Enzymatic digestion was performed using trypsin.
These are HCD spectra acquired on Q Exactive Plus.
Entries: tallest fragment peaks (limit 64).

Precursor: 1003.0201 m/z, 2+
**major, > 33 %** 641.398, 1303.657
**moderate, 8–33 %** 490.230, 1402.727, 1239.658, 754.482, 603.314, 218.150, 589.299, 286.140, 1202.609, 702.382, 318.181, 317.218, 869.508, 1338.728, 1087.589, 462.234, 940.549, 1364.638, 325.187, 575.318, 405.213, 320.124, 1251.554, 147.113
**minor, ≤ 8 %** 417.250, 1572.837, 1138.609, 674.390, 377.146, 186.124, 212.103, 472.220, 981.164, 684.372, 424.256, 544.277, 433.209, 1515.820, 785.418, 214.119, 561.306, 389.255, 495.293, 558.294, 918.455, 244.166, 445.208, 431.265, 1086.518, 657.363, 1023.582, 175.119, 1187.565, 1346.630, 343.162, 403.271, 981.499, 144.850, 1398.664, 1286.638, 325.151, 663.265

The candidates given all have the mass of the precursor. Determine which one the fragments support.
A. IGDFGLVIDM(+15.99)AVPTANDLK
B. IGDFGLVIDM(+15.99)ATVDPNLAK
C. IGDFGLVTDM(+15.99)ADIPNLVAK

Answer: C

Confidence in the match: 0.99
Matched peaks: {"y1+": 147.11, "internal PN": 212.10, "y2+": 218.15, "b3+": 286.14, "y3+": 317.22, "internal FGL": 318.18, "internal GDF": 320.12, "internal IPN": 325.19, "internal GDFG": 377.15, "a4+": 405.21, "internal FGLV": 417.25, "internal PNLV": 424.26, "b4+": 433.21, "a5+": 462.23, "b5-H2O+": 472.22, "b5+": 490.23, "internal PNLVA": 495.29, "a6+": 575.32, "b6+": 603.31, "y6+": 641.40, "a7+": 674.39, "b7-H2O+": 684.37, "b7+": 702.38, "y7+": 754.48, "b8-H2O+": 785.42, "y8+": 869.51, "b9+": 918.46, "y9+": 940.55, "y10-CH4SO+": 1023.58, "y10+": 1087.59, "y11-CH4SO+": 1138.61, "b12-CH4SO+": 1187.57, "y11+": 1202.61, "y12-CH4SO+": 1239.66, "b12+": 1251.55, "y12-NH3+": 1286.64, "y12+": 1303.66, "y13-CH4SO+": 1338.73, "b13-H2O+": 1346.63, "b13+": 1364.64, "y13+": 1402.73, "y14+": 1515.82, "y15+": 1572.84}